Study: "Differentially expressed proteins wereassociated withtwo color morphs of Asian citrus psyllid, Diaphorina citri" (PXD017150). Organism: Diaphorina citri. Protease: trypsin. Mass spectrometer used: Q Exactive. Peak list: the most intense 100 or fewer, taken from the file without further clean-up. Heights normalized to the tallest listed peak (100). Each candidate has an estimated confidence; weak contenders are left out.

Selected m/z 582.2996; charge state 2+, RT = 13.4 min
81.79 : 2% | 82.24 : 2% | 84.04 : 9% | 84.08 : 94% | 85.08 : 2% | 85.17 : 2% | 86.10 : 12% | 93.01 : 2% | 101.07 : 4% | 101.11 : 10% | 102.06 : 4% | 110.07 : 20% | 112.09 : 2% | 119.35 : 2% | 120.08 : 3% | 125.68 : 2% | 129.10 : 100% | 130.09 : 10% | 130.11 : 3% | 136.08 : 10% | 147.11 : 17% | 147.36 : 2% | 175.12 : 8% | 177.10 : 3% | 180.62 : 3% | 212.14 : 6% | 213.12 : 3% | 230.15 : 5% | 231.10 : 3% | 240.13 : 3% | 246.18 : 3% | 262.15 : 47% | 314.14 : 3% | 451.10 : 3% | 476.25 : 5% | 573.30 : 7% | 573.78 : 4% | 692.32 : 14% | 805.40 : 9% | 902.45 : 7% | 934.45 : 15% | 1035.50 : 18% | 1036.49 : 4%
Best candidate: KTELSEVDSR
Reliability: 99%
Mods: none
Molecular formula: C47H82N14O20
Calculated mass: 1162.5830 Da
Intensity explained: 58%
Bonds covered: 7 of 9
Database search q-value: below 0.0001
Precursor neutral mass: 1162.585 Da
Assigned peaks: [(84.08, "imm K-NH3"), (262.15, "y2"), (1035.50, "y9"), (934.45, "y8"), (692.32, "y6"), (86.10, "imm L/I"), (101.11, "a1"), (84.04, "imm E-H2O"), (805.40, "y7"), (175.12, "y1"), (573.30, "precursor-H2O++"), (902.45, "b8"), (212.14, "b2-H2O"), (230.15, "b2"), (476.25, "y4"), (102.06, "imm E"), (573.78, "precursor-NH3++"), (213.12, "b2-NH3"), (85.08, "imm K-NH3 M+1"), (112.09, "imm R-NH3")]